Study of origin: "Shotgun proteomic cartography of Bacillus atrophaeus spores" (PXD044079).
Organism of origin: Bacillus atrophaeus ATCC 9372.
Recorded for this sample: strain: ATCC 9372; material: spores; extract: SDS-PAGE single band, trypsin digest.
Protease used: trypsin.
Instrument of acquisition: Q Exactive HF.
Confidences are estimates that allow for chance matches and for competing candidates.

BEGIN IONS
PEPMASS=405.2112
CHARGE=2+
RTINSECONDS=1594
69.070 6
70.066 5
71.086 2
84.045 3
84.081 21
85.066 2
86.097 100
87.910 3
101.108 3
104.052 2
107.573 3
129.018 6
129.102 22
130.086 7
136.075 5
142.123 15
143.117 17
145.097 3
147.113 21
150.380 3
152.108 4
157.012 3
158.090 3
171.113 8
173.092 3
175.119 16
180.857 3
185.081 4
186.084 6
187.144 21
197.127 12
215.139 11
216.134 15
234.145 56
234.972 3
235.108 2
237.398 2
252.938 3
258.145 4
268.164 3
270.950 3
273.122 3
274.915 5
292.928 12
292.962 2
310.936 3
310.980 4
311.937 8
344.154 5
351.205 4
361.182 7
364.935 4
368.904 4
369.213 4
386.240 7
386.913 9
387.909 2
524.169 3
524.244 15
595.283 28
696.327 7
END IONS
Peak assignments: imm(L/I) 86.097 | imm(Y) 136.075 | internal TA-CO 145.097 | y1-NH3+ 158.090 | internal TA 173.092 | y1+ 175.119 | a2+ 187.144 | b2-H2O+ 197.127 | b2+ 215.139 | internal AY 235.108 | b3-H2O+ 268.164 | y2-NH3+ 273.122 | y3-NH3+ 344.154 | y3+ 361.182 | y4+ 524.244 | y5+ 595.283 | y6+ 696.327
Rank 1: ITAYADR
Confidence: almost certain, 99%
Not ruled out: none
Share of listed intensity explained: 43% | Backbone bonds with an ion: 5 of 6 | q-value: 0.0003 | Source protein: Leucine--tRNA ligase (leuS, A0ABM5M0D6) | Species: Bacillus atrophaeus | Residues the ladder does not order: A5-D6